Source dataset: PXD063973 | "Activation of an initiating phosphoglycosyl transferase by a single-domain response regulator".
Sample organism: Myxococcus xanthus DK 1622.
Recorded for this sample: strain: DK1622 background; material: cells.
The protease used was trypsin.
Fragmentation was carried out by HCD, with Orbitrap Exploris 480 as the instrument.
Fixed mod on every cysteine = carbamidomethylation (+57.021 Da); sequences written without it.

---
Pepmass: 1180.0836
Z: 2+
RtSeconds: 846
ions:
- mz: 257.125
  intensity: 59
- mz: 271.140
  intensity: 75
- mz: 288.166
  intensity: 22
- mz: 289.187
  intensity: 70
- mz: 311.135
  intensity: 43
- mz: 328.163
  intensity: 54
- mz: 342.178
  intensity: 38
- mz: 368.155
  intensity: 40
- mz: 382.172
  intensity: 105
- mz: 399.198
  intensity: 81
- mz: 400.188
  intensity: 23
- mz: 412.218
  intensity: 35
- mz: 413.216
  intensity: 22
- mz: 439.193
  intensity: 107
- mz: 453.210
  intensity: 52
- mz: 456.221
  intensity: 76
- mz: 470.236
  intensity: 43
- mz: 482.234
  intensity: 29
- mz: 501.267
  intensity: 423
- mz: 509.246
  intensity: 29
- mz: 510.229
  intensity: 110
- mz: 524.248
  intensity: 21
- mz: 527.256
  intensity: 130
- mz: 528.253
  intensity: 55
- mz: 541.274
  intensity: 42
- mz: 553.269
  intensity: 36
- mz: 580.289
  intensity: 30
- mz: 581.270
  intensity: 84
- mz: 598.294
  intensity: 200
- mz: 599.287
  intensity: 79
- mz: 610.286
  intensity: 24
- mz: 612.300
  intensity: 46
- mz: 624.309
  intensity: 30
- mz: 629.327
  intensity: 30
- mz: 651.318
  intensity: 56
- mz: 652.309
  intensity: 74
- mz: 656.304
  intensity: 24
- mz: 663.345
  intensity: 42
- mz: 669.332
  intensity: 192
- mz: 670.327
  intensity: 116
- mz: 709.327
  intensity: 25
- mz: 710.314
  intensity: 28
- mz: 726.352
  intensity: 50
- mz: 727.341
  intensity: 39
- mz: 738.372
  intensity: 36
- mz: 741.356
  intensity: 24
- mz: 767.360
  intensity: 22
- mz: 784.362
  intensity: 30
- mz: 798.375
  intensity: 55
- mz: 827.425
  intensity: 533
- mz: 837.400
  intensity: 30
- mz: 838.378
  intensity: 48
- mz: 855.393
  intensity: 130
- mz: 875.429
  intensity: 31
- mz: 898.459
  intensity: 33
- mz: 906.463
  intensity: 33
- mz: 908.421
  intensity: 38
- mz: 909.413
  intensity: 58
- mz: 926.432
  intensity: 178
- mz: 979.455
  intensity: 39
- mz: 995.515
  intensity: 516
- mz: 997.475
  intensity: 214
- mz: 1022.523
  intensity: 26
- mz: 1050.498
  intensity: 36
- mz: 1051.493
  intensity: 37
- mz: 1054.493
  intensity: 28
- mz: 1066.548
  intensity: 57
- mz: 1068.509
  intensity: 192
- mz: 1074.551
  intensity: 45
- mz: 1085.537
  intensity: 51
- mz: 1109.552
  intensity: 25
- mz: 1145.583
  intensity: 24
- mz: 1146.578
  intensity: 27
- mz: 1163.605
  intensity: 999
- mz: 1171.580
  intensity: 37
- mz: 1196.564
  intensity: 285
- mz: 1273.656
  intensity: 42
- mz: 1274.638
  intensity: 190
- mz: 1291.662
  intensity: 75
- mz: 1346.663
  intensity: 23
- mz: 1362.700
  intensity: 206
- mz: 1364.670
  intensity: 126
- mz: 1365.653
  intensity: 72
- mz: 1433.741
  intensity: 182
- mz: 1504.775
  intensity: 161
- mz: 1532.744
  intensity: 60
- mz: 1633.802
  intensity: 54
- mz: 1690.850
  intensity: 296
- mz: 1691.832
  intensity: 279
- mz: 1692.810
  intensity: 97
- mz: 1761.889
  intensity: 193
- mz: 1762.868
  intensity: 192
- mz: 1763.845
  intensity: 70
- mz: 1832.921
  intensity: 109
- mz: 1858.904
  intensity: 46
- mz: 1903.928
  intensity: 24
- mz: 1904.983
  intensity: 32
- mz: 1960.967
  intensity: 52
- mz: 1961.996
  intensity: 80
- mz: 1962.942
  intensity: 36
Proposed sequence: AAQQGAAAGEAAAQPAPAPTQPDAKA
Probability: 99%
Alternatives: none in contention
Modifications: none
Calculated monoisotopic mass: 2358.1564 Da
Intensity explained: 76%
Bonds covered: 19 of 25
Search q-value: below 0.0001
Protein's organism: Myxococcus xanthus
Assigned peaks: 1163.605 = y12 | 827.425 = y8 | 995.515 = y10 | 501.267 = y5 | 1690.850 = y18 | 1196.564 = b14 | 997.475 = b12 | 1362.700 = y14 | 598.294 = b7 | 1761.889 = y19 | 669.332 = b8 | 1068.509 = b13 | 1274.638 = y13-NH3 | 1433.741 = y15 | 926.432 = b11 | 1504.775 = y16 | 527.256 = b6 | 855.393 = b10 | 510.229 = b6-NH3 | 1832.921 = y20 | 439.193 = b5-NH3 | 382.172 = b4-NH3 | 581.270 = b7-NH3 | 399.198 = b4 | 456.221 = b5 | 1291.662 = y13 | 271.140 = b3 | 652.309 = b8-NH3 | 289.187 = y3 | 1532.744 = b18 | 257.125 = int QQ | 909.413 = b11-NH3 | 1066.548 = y11 | 651.318 = b8-H2O | 1633.802 = y17 | 328.163 = int AQQ | 1960.967 = y22 | 726.352 = b9 | 1858.904 = b21 | 612.300 = y6-NH3 | 1273.656 = y13-H2O | 979.455 = b12-H2O | 342.178 = int AAAQ | 908.421 = b11-H2O | 1051.493 = b13-H2O isotope | 1171.580 = precursor-NH3^2+ | 1050.498 = b13-H2O | 412.218 = int PDAK | 898.459 = y9 | 580.289 = b7-H2O | 629.327 = y6 | 509.246 = b6-H2O | 1146.578 = y12-NH3 | 709.327 = b9-NH3 | 610.286 = int PTQPDA